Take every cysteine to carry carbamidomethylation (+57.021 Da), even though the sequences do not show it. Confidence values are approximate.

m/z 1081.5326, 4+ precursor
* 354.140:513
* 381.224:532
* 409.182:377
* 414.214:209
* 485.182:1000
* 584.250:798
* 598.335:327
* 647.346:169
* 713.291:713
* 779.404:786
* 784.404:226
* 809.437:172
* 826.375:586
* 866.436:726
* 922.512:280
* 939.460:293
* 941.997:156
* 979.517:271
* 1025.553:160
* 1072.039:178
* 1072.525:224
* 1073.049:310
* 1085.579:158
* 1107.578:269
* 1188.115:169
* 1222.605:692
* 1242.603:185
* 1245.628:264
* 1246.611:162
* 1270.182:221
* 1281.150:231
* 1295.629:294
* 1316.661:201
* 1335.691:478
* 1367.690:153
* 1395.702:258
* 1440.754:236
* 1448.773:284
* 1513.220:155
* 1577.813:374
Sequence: IHYIAPNIYCCGAGTAADTEYVTDLISSQIQLHSLNTGR
Posterior probability: 0.90
Calculated mass: 4322.0736 Da | Precursor mass error: +6.4 ppm | Share of listed intensity explained: 30% | Observed mass: 4322.101 Da
Fragment assignments:
* 354.140:513 [n/a]
* 381.224:532 [n/a]
* 409.182:377 [n/a]
* 414.214:209 [b3]
* 485.182:1000 [n/a]
* 584.250:798 [n/a]
* 598.335:327 [b5]
* 647.346:169 [y6]
* 713.291:713 [n/a]
* 779.404:786 [n/a]
* 784.404:226 [y7]
* 809.437:172 [b7]
* 826.375:586 [n/a]
* 866.436:726 [n/a]
* 922.512:280 [b8]
* 939.460:293 [n/a]
* 941.997:156 [y17 2+]
* 979.517:271 [n/a]
* 1025.553:160 [y9]
* 1072.039:178 [n/a]
* 1072.525:224 [n/a]
* 1073.049:310 [y19 2+]
* 1085.579:158 [b9]
* 1107.578:269 [n/a]
* 1188.115:169 [y21 2+]
* 1222.605:692 [n/a]
* 1242.603:185 [y34 3+]
* 1245.628:264 [b10]
* 1246.611:162 [n/a]
* 1270.182:221 [n/a]
* 1281.150:231 [y23 2+]
* 1295.629:294 [n/a]
* 1316.661:201 [y24 2+]
* 1335.691:478 [y12-H2O]
* 1367.690:153 [n/a]
* 1395.702:258 [y26 2+]
* 1440.754:236 [y13]
* 1448.773:284 [n/a]
* 1513.220:155 [n/a]
* 1577.813:374 [n/a]

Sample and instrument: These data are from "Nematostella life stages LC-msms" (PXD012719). Species of origin: Nematostella vectensis. The digest was prepared with trypsin. The instrument was Q Exactive, and the fragmentation method was HCD.